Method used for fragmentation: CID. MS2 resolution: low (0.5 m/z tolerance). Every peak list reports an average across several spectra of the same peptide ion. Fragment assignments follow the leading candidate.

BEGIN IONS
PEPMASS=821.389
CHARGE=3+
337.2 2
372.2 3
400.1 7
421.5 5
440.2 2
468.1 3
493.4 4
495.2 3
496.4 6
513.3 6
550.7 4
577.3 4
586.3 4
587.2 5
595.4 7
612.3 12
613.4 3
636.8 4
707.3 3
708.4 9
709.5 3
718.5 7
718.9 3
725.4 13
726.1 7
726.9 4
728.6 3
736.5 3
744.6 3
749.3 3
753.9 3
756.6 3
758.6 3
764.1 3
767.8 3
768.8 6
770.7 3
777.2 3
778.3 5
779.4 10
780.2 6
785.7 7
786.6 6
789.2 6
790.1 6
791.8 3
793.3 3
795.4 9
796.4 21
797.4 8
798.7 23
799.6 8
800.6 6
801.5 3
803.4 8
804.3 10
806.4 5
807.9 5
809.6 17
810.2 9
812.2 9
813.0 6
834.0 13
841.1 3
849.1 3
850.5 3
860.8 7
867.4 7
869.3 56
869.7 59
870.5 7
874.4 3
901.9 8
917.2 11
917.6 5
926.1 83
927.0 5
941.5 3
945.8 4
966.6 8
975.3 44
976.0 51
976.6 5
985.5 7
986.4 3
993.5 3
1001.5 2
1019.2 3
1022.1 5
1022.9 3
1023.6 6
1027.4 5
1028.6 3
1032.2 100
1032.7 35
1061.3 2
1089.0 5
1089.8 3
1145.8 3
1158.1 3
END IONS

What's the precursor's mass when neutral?
2461.145 Da, from (m/z − 1.00728) × 3.

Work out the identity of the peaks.
985.5 -> y9; 798.7 -> y14++; 834.0 -> y15++ +A; 869.7 -> y16++ +A; 926.1 -> y17++ +L; 975.3 -> y18++ +V; 1032.2 -> y19++ +L; 400.1 -> b4; 513.3 -> b5 +L; 725.4 -> b7 +VL; 796.4 -> b8 +A; 867.4 -> b9 +A; 1027.4 -> b10 +C(+57.02); 708.4 -> b7-NH3; 779.4 -> b8-NH3; 612.3 -> b6 or y5-H2O; 917.2 -> b18++ or y17-H2O++; 709.5 -> b7-NH3 M+1; 797.4 -> b8 M+1; 986.4 -> y9 M+1; 1028.6 -> b10 M+1

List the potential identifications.
GDNILVLAAC(+57.02)YTADGSPNGFNHR - near certain, 99%

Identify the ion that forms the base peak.
m/z 1032.2 represents y19++, namely the last 19 residues (LVLAACYTADGSPNGFNHR), charge 2+.